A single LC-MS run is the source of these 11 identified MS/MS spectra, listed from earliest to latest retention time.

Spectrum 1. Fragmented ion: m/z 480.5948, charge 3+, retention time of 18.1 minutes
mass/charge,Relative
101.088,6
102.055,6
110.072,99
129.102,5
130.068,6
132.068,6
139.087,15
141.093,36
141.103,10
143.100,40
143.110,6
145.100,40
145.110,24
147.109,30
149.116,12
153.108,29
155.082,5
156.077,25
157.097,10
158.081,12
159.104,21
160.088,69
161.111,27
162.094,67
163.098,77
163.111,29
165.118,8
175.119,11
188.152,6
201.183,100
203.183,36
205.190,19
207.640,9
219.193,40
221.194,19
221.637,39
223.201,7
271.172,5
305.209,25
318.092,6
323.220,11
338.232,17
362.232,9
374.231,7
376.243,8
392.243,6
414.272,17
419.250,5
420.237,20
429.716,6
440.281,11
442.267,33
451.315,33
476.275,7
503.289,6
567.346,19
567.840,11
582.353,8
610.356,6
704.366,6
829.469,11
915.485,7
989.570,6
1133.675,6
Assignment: (itraq8)-HVSDDMK(itraq8)
Assignment confidence: 95%
Calculated mass: 1438.7700 Da | Cleavages seen: 4 of 6 | Protein: Adenylyl cyclase-associated protein 1 (CAP1, Q01518) | Neutral mass: 1438.763 Da
Marked peaks: {"110.07": "H immonium", "221.64": "b1++", "442.27": "b1+", "451.32": "y1+", "305.21": "whole tag", "414.27": "a1+", "582.35": "y2+", "429.72": "b5++", "610.36": "b3-H2O+", "271.17": "b2++"}

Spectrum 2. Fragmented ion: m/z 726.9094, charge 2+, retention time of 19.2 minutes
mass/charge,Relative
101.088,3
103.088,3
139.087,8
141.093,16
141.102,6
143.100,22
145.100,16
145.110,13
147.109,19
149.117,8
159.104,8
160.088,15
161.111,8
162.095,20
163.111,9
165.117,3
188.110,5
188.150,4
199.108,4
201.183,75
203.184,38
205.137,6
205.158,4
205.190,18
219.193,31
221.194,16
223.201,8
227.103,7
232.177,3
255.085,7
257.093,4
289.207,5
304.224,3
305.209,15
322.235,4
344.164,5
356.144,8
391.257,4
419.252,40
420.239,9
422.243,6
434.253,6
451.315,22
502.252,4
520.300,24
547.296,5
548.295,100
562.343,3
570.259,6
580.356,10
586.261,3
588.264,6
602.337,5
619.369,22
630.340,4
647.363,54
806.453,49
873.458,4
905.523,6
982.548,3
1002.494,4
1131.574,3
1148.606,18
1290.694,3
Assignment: (itraq8)-NEVPEEK(itraq8)
Assignment confidence: 95%
Calculated mass: 1451.8081 Da | Cleavages seen: 5 of 6 | Protein: Plasma membrane calcium-transporting ATPase 4 (ATP2B4, P23634) | Neutral mass: 1451.804 Da
Marked peaks: {"548.30": "b2+", "647.36": "b3+", "806.45": "y4+", "419.25": "b1+", "520.30": "a2+", "451.32": "y1+", "619.37": "a3+", "305.21": "whole tag", "580.36": "y2+", "356.14": "PEE internal", "905.52": "y5+", "630.34": "b3-NH3+", "1002.49": "b6+", "391.26": "a1+", "873.46": "b5+", "562.34": "y2-H2O+"}

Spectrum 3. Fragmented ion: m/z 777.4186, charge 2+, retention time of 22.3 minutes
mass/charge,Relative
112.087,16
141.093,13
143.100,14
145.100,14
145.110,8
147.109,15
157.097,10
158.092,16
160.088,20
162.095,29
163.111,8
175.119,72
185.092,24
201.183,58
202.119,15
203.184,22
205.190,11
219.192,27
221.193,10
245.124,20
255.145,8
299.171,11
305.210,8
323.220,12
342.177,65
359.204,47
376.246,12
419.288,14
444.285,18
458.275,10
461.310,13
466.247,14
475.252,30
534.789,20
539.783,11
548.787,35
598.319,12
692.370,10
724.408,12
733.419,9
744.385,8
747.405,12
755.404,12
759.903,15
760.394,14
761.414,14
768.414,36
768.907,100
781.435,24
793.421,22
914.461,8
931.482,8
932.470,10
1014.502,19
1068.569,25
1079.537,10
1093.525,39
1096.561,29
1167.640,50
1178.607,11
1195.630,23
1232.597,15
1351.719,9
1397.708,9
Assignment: (itraq8)-RGNETSFVPSR
Assignment confidence: 99%
Calculated mass: 1552.8265 Da | Cleavages seen: 7 of 10 | Protein: Myosin-11 (MYH11, P35749) | Neutral mass: 1552.823 Da
Marked peaks: {"768.91": "precursor-NH3++", "175.12": "y1+", "342.18": "y3-NH3+", "1167.64": "a8+", "359.20": "y3+", "1093.53": "y10+", "768.41": "precursor-H2O++", "548.79": "b7++", "475.25": "b6++", "1096.56": "b7+", "1068.57": "a7+", "185.09": "PS internal", "1195.63": "b8+", "793.42": "y7+", "245.12": "y2-NH3+", "158.09": "y1-NH3+", "112.09": "R-NH3 immonium", "466.25": "b6-H2O++", "761.41": "b4+", "461.31": "b1+", "598.32": "b8++", "539.78": "b7-H2O++", "1178.61": "b8-NH3+", "692.37": "y6+", "932.47": "b6-NH3+", "1079.54": "b7-NH3+", "458.28": "y4+", "157.10": "PS-CO internal", "733.42": "a4+", "305.21": "whole tag", "931.48": "b6-H2O+", "744.39": "b4-NH3+"}

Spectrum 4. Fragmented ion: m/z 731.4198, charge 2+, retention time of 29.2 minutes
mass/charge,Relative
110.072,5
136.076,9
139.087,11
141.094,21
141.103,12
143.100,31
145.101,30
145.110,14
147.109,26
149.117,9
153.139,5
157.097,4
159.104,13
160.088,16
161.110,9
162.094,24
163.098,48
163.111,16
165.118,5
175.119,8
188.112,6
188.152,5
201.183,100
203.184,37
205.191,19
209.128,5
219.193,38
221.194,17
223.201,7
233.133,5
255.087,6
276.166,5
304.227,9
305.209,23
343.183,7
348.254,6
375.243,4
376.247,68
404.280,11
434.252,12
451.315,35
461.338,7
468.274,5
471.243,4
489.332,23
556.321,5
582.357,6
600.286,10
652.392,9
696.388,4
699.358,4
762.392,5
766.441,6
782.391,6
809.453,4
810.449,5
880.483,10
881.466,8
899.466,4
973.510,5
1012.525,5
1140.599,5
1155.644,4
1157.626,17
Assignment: (itraq8)-AIYNNMK(itraq8)
Assignment confidence: 99%
Calculated mass: 1460.8271 Da | Cleavages seen: 6 of 6 | Neutral mass: 1460.825 Da
Marked peaks: {"376.25": "b1+", "451.32": "y1+", "489.33": "b2+", "305.21": "whole tag", "880.48": "b5+", "136.08": "Y immonium", "652.39": "b3+", "461.34": "a2+", "766.44": "b4+", "348.25": "a1+", "582.36": "y2+", "973.51": "y5+", "810.45": "y4+", "696.39": "y3+"}

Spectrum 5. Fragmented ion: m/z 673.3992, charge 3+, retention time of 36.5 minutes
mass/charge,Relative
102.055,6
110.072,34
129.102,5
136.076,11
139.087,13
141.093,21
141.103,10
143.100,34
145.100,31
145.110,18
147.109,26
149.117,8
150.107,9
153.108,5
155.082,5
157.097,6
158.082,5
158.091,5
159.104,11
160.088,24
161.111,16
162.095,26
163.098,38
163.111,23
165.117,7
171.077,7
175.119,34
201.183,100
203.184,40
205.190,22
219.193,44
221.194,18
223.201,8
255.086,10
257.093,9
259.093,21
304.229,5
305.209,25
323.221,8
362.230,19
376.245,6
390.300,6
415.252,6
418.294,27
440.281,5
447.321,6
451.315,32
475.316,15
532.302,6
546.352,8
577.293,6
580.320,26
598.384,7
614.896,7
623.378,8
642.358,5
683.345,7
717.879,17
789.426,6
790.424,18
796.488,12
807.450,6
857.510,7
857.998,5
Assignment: (itraq8)-LQEDK(itraq8)PTFK(itraq8)
Assignment confidence: 90%
Calculated mass: 2017.1976 Da | Cleavages seen: 6 of 8 | Protein: Caldesmon (CALD1, Q05682) | Neutral mass: 2017.176 Da
Marked peaks: {"451.32": "y1+", "418.29": "b1+", "305.21": "whole tag", "790.42": "b4+", "796.49": "y4+", "546.35": "b2+", "614.90": "y5++", "598.38": "y2+", "102.06": "E immonium", "390.30": "a1+"}

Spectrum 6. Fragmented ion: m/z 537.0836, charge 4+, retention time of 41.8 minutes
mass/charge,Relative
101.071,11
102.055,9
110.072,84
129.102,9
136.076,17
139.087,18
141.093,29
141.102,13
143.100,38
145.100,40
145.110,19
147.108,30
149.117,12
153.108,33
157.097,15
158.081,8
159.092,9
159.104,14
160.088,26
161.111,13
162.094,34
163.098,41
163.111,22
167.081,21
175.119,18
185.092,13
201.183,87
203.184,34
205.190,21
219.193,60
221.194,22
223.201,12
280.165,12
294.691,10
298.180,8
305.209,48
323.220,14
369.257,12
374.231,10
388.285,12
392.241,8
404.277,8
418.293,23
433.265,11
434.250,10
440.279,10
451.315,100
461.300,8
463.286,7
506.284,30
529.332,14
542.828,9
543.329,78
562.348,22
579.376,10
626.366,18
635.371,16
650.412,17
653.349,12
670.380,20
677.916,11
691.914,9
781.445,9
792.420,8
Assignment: (itraq8)-SNFK(itraq8)PSLLAQK(itraq8)
Assignment confidence: 99%
Calculated mass: 2144.3086 Da | Cleavages seen: 9 of 10 | Protein: AP-2 complex subunit mu (AP2M1, Q96CW1) | Neutral mass: 2144.305 Da
Marked peaks: {"451.32": "y1+", "543.33": "b4++", "305.21": "whole tag", "506.28": "b2+", "562.35": "y2-NH3+", "626.37": "b6-H2O++", "650.41": "y3+", "635.37": "b6++", "653.35": "b3+", "101.07": "Q immonium", "579.38": "y2+", "691.91": "b7++", "392.24": "b1+"}

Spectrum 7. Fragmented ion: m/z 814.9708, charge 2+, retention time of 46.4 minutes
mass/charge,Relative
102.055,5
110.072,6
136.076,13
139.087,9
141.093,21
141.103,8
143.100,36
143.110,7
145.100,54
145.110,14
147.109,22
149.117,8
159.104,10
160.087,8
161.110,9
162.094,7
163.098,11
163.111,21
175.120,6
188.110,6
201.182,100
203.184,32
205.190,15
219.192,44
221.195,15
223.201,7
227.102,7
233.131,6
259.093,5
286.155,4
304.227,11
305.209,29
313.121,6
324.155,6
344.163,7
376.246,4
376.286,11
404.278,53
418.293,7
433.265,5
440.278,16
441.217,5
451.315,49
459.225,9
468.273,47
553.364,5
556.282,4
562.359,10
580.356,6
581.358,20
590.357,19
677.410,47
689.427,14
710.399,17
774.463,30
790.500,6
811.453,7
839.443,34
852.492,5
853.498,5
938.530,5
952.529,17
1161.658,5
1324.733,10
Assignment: (itraq8)-YLEELPEK(itraq8)
Assignment confidence: 99%
Calculated mass: 1627.9282 Da | Cleavages seen: 7 of 7 | Neutral mass: 1627.927 Da
Marked peaks: {"451.32": "y1+", "677.41": "y3+", "468.27": "b1+", "839.44": "b4+", "305.21": "whole tag", "581.36": "b2+", "710.40": "b3+", "952.53": "b5+", "440.28": "a1+", "136.08": "Y immonium", "790.50": "y4+", "580.36": "y2+", "553.36": "a2+", "1161.66": "y7+", "102.06": "E immonium"}

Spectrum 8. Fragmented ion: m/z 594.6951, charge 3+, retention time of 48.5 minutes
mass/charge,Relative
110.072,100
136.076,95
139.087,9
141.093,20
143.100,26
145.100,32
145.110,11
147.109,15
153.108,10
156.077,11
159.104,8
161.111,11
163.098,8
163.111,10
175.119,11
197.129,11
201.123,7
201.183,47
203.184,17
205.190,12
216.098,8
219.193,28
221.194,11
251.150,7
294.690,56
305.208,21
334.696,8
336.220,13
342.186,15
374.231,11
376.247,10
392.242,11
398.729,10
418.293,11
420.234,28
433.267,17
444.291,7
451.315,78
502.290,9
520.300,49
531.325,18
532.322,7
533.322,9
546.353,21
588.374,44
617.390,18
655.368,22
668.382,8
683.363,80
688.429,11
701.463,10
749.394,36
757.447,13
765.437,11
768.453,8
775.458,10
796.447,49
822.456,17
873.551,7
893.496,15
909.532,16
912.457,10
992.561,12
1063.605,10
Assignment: (itraq8)-SQYLLTAIHK(itraq8)
Assignment confidence: 99%
Calculated mass: 1781.0661 Da | Cleavages seen: 8 of 9 | Protein: Secreted frizzled-related protein 1 (SFRP1, Q8N474) | Neutral mass: 1781.063 Da
Marked peaks: {"110.07": "H immonium", "136.08": "Y immonium", "683.36": "b3+", "451.32": "y1+", "294.69": "y2++", "796.45": "b4+", "520.30": "b2+", "588.37": "y2+", "655.37": "a3+", "305.21": "whole tag", "909.53": "b5+", "992.56": "b6-H2O+", "392.24": "b1+", "1063.61": "b7-H2O+", "701.46": "y3+", "502.29": "b2-H2O+", "768.45": "a4+", "251.15": "IH internal"}
Probably mixed in: (itraq8)-AGLAASLAGPHSIVGR, 3+, precursor 594.35. Ions: y1+ 175.12, b2+ 433.27, y4+ 444.29, y5+ 531.33, b3+ 546.35, b4+ 617.39, y6+ 668.38, b5+ 688.43, y7+ 765.44, b6+ 775.46, y8+ 822.46, y9+ 893.50

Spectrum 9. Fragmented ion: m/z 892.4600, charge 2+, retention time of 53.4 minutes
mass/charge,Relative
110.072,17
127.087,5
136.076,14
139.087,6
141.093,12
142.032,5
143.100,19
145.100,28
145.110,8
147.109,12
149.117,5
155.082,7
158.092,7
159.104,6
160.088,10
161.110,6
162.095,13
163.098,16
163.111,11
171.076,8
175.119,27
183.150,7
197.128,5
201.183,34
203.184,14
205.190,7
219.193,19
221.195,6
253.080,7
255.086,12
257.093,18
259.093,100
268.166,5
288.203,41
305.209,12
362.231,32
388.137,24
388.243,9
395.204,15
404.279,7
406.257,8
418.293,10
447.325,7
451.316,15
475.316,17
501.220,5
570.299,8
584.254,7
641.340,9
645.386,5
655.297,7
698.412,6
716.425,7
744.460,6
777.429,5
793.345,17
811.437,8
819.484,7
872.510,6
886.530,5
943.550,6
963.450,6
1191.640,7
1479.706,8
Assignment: (itraq8)-TIEEYAIC(cam)PDLR
Assignment confidence: 90%
Calculated mass: 1782.9129 Da | Cleavages seen: 4 of 11 | Protein: Phosphoglucomutase-like protein 5 (PGM5, Q15124) | Neutral mass: 1782.905 Da
Marked peaks: {"288.20": "y2+", "175.12": "y1+", "136.08": "Y immonium", "406.26": "b1+", "158.09": "y1-NH3+", "777.43": "b4+"}

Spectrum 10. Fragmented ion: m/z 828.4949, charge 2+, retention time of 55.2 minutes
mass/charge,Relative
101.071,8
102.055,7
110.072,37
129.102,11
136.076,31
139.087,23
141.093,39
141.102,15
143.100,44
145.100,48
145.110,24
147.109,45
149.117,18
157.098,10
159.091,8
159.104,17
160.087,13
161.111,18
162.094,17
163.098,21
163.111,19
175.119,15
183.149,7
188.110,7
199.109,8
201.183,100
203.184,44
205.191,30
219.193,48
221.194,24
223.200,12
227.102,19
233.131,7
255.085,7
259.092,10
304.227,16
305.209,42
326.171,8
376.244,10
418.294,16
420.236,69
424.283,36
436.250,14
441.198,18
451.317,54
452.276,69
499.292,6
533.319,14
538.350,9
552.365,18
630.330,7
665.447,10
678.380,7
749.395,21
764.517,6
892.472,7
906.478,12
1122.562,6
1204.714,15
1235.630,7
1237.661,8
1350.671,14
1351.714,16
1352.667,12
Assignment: (itraq8)-FPEVDVLTK(itraq8)
Assignment confidence: 99%
Calculated mass: 1654.9755 Da | Cleavages seen: 6 of 8 | Protein: Apolipoprotein B-100 (APOB, P04114) | Neutral mass: 1654.975 Da
Marked peaks: {"452.28": "b1+", "451.32": "y1+", "424.28": "a1+", "552.37": "y2+", "1204.71": "y8+", "665.45": "y3+", "102.06": "E immonium", "892.47": "b5+", "678.38": "b3+", "764.52": "y4+"}

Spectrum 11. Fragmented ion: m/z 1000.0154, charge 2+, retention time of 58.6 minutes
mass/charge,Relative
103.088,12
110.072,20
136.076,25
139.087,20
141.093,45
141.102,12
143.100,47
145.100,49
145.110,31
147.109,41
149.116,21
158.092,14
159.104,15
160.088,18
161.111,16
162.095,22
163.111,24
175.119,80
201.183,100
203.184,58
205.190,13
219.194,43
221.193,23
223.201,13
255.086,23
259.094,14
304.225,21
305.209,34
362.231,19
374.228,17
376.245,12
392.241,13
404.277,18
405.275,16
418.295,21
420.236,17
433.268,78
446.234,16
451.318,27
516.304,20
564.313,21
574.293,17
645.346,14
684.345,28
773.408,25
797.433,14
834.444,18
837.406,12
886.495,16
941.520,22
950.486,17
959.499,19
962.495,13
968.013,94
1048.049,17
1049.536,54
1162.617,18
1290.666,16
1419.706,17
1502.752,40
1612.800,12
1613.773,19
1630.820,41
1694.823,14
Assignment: (itraq8)-QM(ox)EQISQFLQAAER
Assignment confidence: 99%
Calculated mass: 1998.0147 Da | Cleavages seen: 10 of 13 | Protein: Transgelin-2 (TAGLN2, P37802) | Neutral mass: 1998.016 Da
Marked peaks: {"968.01": "precursor-CH4SO++", "175.12": "y1+", "433.27": "b1+", "1049.54": "y9+", "1502.75": "y13-CH4SO+", "773.41": "b4-CH4SO+", "516.30": "b2-CH4SO+", "1162.62": "y10+", "834.44": "y7+", "574.29": "y5+", "950.49": "b5+", "1419.71": "y12+", "446.23": "y4+", "405.28": "a1+", "1290.67": "y11+", "886.50": "b5-CH4SO+", "158.09": "y1-NH3+", "645.35": "b3-CH4SO+", "962.50": "y8+", "837.41": "b4+"}

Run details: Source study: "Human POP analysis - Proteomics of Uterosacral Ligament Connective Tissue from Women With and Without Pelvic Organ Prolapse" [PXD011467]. Origin (species): Homo sapiens. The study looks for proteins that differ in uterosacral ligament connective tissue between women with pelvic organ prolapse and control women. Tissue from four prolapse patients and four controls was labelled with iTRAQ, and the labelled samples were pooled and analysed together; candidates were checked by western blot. Sample conditions: material: uterosacral ligament connective tissue. Digest: trypsin. These spectra were measured on Q Exactive.